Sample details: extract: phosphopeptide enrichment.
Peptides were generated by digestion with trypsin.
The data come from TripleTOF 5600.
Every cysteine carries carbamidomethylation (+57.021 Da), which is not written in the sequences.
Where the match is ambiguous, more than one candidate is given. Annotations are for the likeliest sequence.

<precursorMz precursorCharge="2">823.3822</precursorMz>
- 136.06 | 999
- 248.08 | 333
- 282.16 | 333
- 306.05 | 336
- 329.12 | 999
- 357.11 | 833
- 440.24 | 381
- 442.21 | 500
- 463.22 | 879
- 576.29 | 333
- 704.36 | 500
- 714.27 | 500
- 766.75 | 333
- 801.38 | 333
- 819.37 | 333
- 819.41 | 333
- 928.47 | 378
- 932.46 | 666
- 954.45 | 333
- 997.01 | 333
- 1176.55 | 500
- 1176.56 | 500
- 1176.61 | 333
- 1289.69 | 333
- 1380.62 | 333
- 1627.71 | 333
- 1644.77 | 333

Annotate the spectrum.
329.12 a(2), 442.21 a(3), 463.22 y(3), 576.29 y(4), 704.36 y(5), 714.27 b(5), 801.38 y(6)-18, 819.37 y(6), 932.46 y(7), 1176.55 y(9)

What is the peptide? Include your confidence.
Y[Phospho]IIDELDQICQR
Chance of being right: 0.99
Close rivals: -

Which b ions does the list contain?
b5.

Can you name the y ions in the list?
y3, y4, y5, y6, y7 and y9.

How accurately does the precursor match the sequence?
Calculated m/z: 823.3682; error: +17.0 ppm.

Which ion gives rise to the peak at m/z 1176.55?
The peak at m/z 1176.55 is y(9): the last 9 residues (DELDQICQR), charge 1+.